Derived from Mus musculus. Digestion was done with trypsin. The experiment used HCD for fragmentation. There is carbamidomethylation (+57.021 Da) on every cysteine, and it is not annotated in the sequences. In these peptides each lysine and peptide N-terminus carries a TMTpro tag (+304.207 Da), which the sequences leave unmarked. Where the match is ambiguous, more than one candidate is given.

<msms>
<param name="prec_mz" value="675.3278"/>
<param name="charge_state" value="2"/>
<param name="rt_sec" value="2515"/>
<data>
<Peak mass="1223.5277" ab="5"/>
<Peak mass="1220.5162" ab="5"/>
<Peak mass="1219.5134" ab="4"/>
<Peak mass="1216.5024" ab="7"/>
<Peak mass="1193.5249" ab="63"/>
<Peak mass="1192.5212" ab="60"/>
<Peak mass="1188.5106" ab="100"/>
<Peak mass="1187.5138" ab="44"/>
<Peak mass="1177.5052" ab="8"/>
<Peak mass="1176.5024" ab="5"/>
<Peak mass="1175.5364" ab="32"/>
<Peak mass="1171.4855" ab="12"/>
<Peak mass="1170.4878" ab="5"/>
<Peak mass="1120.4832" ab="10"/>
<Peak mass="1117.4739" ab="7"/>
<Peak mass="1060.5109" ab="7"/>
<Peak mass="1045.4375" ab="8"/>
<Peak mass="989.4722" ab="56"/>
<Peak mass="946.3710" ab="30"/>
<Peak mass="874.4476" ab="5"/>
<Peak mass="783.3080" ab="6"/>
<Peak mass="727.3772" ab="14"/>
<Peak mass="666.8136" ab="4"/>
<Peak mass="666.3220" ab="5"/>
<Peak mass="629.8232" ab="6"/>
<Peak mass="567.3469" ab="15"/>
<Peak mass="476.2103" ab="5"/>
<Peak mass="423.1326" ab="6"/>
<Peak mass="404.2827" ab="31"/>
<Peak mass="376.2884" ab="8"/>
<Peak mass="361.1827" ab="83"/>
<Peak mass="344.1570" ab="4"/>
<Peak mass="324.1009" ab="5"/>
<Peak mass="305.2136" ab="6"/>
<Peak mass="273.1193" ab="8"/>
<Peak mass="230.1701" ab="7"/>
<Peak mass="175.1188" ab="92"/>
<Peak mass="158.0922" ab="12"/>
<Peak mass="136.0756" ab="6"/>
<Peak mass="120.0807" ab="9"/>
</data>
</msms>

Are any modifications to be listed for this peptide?
No, nothing to report.

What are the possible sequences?
VYCFDADR - very strong, 99%

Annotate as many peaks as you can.
120.0807 F immonium, 136.0756 Y immonium, 158.0922 y1-NH3, 175.1188 y1, 273.1193 y2-NH3, 305.2136 intact tag, 324.1009 internal YC, 344.1570 y3-NH3, 361.1827 y3, 376.2884 a1, 404.2827 b1, 423.1326 internal CFD, 476.2103 y4, 567.3469 b2, 666.3220 precursor-H2O²⁺, 666.8136 precursor-NH3²⁺, 727.3772 b3, 783.3080 y6, 874.4476 b4, 946.3710 y7, 989.4722 b5, 1060.5109 b6, 1175.5364 b7

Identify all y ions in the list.
y1, y3, y4, y6 and y7.

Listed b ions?
b1, b2, b3, b4, b5, b6 and b7.